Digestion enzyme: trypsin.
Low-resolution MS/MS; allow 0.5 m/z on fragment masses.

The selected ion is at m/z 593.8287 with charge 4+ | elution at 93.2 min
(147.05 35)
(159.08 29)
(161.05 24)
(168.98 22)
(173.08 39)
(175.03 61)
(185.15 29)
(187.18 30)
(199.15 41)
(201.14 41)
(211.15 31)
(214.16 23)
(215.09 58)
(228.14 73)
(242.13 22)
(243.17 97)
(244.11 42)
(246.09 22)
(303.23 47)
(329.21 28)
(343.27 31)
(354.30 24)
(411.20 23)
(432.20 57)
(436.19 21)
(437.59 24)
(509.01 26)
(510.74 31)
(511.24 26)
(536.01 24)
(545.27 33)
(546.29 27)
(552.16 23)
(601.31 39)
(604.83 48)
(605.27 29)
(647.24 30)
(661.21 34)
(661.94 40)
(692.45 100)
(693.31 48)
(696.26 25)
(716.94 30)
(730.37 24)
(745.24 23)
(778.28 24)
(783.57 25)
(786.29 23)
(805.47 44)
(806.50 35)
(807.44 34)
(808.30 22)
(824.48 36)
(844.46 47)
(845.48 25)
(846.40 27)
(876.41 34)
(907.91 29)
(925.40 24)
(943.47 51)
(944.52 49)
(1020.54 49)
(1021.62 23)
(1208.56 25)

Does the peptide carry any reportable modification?
The answer is no.

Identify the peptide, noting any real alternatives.
LNQPKDQVQISTGSALFIEKR
Confidence: firm, 99%

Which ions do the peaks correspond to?
175.03 = y1; 228.14 = b2; 303.23 = y2; 432.20 = y3; 436.19 = b4-NH3; 510.74 = y9^2; 545.27 = y4; 604.83 = y11^2; 661.21 = y12^2; 692.45 = y5; 693.31 = y5 iso1; 696.26 = b6; 805.47 = y6; 824.48 = b7; 876.41 = y7; 1020.54 = y9; 1021.62 = y9 iso1; 1208.56 = y11